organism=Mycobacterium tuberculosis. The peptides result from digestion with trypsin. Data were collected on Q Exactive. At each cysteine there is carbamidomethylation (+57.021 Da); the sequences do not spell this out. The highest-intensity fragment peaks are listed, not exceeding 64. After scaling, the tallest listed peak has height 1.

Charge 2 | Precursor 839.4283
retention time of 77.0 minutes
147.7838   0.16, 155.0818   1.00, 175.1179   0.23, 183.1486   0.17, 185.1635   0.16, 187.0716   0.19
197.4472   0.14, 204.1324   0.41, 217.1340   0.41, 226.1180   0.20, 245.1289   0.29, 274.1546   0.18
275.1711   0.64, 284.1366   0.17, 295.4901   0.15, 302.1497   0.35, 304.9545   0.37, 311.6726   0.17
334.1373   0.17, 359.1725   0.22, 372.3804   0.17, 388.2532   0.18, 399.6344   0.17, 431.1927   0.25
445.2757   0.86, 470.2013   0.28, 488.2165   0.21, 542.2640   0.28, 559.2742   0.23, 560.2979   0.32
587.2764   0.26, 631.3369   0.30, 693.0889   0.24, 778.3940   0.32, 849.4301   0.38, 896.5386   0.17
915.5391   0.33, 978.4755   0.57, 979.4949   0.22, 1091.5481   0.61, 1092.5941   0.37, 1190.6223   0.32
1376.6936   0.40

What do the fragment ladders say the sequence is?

The 2+ precursor ion, m/z 839.4283, has neutral mass 1676.842 Da.

The y series goes from the C-terminus, and its starting value is water plus a proton (19.018):
y2 204.1324: +185.1146 = a gap consistent with G + K
y3 275.1711: +71.0387 = A
y4 388.2532: +113.0821 = L/I
y5 445.2757: +57.0225 = G
y6 560.2979: +115.0222 = D
y7 631.3369: +71.0390 = A
y8 778.3940: +147.0571 = F
y9 849.4301: +71.0361 = A
y10 978.4755: +129.0454 = E
y11 1091.5481: +113.0726 = L/I
y12 1190.6223: +99.0742 = V
y ion 1376.6936: +186.0713 = a gap consistent with W, or A + D, or E + G
How far from the last y ion to MH+? 301.16 = a gap, left open

The b series is read from the N-terminus and starts from a proton (1.007):
b2 155.0818: +154.0745 = a gap consistent with G + P
b3 302.1497: +147.0679 = F
b4 359.1725: +57.0228 = G
b5 488.2165: +129.0440 = E
b6 587.2764: +99.0599 = V

These steps get as far as <gap 154.0745>FGEVLEAFADGLA<gap 185.1146>, leaving the gaps open. Each L may be isoleucine.

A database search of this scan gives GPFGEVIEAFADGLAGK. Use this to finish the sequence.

- GP: calculated 154.074, observed 154.0745
- GK: calculated 185.116, observed 185.1146
Calculated mass 1676.841 Da; observed 1676.842 Da.

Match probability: 99%
Assigned peaks:
b2+ 155.0818
y5+ 445.2757
y3+ 275.1711
y11+ 1091.5481
y10+ 978.4755
internal PF-CO 217.1340
y2+ 204.1324
y14+ 1376.6936
y9+ 849.4301
b3+ 302.1497
y12+ 1190.6223
y6+ 560.2979
y8+ 778.3940
y7+ 631.3369
internal PF 245.1289
b5-H2O+ 470.2013
b6+ 587.2764
internal PFGE 431.1927
b4+ 359.1725
b5+ 488.2165
internal GE 187.0716
a3+ 274.1546
y4+ 388.2532
internal FGE 334.1373
b3-H2O+ 284.1366